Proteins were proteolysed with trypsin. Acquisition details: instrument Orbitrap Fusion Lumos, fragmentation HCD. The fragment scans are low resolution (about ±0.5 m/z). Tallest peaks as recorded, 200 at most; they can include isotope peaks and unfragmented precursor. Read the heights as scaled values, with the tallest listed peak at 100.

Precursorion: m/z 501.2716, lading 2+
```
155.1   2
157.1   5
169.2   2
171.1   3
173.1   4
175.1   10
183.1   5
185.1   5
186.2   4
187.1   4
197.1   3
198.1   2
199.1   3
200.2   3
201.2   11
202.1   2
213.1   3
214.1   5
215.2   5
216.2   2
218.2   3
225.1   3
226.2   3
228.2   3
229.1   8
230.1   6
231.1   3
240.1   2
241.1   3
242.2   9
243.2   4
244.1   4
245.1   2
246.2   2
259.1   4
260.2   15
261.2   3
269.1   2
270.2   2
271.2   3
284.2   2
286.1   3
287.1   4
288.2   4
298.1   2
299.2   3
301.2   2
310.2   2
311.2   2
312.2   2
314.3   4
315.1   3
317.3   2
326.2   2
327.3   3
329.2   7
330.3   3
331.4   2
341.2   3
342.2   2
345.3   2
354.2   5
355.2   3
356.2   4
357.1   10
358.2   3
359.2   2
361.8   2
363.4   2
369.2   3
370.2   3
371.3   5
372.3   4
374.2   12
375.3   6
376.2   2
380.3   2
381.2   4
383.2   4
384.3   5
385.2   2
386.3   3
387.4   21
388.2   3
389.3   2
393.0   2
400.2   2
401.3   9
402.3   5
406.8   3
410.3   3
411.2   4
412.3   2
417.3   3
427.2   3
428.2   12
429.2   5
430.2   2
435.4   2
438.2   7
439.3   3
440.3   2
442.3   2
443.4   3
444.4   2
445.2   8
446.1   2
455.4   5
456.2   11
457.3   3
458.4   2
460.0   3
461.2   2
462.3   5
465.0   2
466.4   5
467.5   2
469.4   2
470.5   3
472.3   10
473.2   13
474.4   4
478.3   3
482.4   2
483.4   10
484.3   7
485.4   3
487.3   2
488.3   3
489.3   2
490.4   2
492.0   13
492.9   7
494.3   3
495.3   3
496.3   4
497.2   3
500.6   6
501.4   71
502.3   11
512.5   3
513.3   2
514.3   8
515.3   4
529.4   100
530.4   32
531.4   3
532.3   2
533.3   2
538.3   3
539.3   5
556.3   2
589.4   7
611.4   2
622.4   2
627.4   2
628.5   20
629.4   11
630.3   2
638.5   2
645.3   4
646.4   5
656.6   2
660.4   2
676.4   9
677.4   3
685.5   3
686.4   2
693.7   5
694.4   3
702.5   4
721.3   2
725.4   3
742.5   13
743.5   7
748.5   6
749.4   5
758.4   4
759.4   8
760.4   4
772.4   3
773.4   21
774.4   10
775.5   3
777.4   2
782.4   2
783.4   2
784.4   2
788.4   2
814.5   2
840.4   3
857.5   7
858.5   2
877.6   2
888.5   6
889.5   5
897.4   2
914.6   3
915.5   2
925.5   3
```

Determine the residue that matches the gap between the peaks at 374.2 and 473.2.
They sit 99.0 apart, and that matches valine (V) (residue mass 99.1).

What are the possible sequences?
{"SGDNVGALLR": 0.99}

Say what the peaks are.
* 175.1 = y1
* 242.2 = b3-H2O
* 260.2 = b3
* 288.2 = y2
* 356.2 = b4-H2O
* 357.1 = b4-NH3
* 358.2 = b4-NH3 isotope
* 374.2 = b4
* 401.3 = y3
* 456.2 = b5-NH3
* 457.3 = b5-NH3 isotope
* 472.3 = y4
* 473.2 = b5
* 474.4 = b5 isotope
* 529.4 = y5
* 530.4 = y5 isotope
* 628.5 = y6
* 629.4 = y6 isotope
* 742.5 = y7
* 743.5 = y7 isotope
* 857.5 = y8
* 858.5 = y8 isotope
* 914.6 = y9

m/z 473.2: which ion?
m/z 473.2 is assigned as b5, that is, the first 5 residues (SGDNV), charge 1+.

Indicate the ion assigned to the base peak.
The signal at m/z 529.4 corresponds to y5, namely the last 5 residues (GALLR), charge 1+.

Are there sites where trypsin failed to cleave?
The peptide contains none.